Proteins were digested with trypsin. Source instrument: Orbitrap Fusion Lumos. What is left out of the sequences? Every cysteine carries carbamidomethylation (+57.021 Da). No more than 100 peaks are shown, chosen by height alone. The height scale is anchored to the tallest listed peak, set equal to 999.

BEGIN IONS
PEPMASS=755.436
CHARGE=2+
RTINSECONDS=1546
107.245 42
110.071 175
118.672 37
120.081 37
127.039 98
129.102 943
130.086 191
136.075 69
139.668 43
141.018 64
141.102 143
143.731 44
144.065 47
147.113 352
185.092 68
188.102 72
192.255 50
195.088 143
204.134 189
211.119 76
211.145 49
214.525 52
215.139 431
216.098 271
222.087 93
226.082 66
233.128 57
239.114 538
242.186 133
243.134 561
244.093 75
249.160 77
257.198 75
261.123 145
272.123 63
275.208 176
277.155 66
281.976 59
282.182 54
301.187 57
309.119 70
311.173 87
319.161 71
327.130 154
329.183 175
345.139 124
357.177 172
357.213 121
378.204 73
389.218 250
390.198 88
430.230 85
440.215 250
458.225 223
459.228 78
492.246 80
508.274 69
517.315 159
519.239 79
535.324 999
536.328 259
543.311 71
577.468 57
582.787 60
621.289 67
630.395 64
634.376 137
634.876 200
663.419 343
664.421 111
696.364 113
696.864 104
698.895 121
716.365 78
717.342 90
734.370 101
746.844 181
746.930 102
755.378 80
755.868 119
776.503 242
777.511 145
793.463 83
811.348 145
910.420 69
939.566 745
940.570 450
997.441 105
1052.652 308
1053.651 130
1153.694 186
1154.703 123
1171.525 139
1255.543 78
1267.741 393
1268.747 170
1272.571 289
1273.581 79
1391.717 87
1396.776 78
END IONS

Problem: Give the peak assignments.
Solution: 147.113 y1 +K, 275.208 y2 +K, 535.324 y4 +PY, 663.419 y5 +K, 776.503 y6 +I, 939.566 y7 +Y, 1052.652 y8 +L, 1153.694 y9 +T, 1267.741 y10 +N, 634.376 y10++, 1396.776 y11 +E, 698.895 y11++, 243.134 b2 +IE, 357.177 b3 +N, 458.225 b4 +T, 734.370 b6 +LY, 129.102 y1-H2O, 130.086 y1-NH3, 257.198 y2-H2O, 517.315 y4-H2O, 440.215 b4-H2O, 716.365 b6-H2O, 717.342 b6-NH3, 215.139 a2, 329.183 a3, 430.230 a4, 746.930 parent-NH3++, 188.102 internal NT-CO, 216.098 internal NT, 226.082 internal EN-H2O, 233.128 internal PY-CO, 242.186 internal IK, 244.093 internal EN, 249.160 internal LY-CO, 261.123 internal PY, 277.155 internal LY, 327.130 internal ENT-H2O, 345.139 internal ENT, 378.204 internal TLY, 389.218 internal KPY, 492.246 internal NTLY, 136.075 Y immonium, 459.228 b4 M+1, 536.328 y4 M+1, 634.876 y10++ M+1, 664.421 y5 M+1, 777.511 y6 M+1, 940.570 y7 M+1, 1053.651 y8 M+1, 1154.703 y9 M+1, 1268.747 y10 M+1

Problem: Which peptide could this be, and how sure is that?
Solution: IENTLYIKPYKK (prob. 0.99)
Looks chimeric with: THTNFVYEEADGK/2 at m/z 755.84, with 204.134 y2, 239.114 b2, 319.161 y3, 390.198 y4, 519.239 y5, 811.348 y7, 910.420 y8, 1171.525 y10, 1272.571 y11